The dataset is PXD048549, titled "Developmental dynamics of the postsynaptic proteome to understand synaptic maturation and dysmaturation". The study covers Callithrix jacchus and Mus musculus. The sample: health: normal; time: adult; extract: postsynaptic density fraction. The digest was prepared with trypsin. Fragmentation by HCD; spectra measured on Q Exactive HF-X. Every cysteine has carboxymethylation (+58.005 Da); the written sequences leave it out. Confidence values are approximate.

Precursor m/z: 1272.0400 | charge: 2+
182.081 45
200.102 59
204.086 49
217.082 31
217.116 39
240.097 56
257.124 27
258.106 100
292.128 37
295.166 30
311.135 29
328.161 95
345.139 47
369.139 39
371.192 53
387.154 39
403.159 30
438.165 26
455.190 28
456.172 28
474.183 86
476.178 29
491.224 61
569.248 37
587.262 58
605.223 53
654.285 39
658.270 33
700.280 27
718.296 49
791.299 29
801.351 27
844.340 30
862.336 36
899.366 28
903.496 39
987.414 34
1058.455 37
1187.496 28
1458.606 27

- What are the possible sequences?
  AQQYYFDAAEAEAWMSEQELY
P(correct): 99%

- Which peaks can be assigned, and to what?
  y1 182.081; b2 200.102; int DAA 258.106; y2 295.166; b3-NH3 311.135; b3 328.161; int SEQ 345.139; int QEL 371.192; int QYY 455.190; int SEQE 474.183; int MSEQ 476.178; b4 491.224; b5 654.285; b6 801.351; y7 899.366; b8 987.414; b9 1058.455; b10 1187.496; b13 1458.606